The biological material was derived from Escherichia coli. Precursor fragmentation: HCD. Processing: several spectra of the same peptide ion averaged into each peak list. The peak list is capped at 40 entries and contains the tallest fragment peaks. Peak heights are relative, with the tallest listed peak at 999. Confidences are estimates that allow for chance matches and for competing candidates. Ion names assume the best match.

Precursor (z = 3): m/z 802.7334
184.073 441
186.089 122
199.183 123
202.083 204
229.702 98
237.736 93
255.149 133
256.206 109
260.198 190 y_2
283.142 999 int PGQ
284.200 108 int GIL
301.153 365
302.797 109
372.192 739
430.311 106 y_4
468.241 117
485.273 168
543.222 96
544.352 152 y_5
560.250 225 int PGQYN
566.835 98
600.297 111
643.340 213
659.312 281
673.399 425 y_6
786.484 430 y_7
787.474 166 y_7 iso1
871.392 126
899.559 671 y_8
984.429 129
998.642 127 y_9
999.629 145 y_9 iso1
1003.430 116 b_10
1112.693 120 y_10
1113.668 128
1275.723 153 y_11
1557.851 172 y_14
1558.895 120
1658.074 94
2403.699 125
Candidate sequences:
- M(+15.99)AIDDEGTPGQYNVLIENGILK, probability 0.95
Modified residues: oxidation on M1; Formula: C104H168N26O37S; Share of listed intensity explained: 50%; Bonds covered: 11 of 21; Order not fixed by the main ion series: M1-T8, P9-G10, G19-I20, L21-K22